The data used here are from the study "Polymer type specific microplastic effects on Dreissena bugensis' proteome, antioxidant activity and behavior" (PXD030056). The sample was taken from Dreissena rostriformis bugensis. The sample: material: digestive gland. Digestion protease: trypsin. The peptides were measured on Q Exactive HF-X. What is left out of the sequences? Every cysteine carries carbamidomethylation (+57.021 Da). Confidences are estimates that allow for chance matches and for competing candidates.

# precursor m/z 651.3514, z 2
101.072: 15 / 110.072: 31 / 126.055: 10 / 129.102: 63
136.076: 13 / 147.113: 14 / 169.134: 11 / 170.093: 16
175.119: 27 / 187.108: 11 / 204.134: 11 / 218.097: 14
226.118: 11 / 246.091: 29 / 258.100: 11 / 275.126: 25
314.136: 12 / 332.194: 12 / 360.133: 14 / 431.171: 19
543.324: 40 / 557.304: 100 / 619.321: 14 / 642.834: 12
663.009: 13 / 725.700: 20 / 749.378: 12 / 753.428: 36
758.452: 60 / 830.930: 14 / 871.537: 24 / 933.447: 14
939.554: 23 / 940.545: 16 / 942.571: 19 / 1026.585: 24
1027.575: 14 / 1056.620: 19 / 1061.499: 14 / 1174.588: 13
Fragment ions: y(1) at 175.12 | y(5) at 543.32 | y(7) at 758.45 | y(8) at 871.54 | y(9) at 942.57 | y(10) at 1056.62 | b(2) at 246.09 | b(3) at 360.13 | b(4) at 431.17 | a(2) at 218.10 | precursor-NH3^2 at 642.83
Best hit: NMNAISKPLASR (high)
Molecular formula: C54H96N18O17S | Monoisotopic mass: 1300.6922 Da | Intensity explained: 32% | Cleavages seen: 6 of 11 | From protein: H/ACA ribonucleoprotein complex subunit 2 (DPMN_166619, A0A9D4F2F7) | Location: 33-44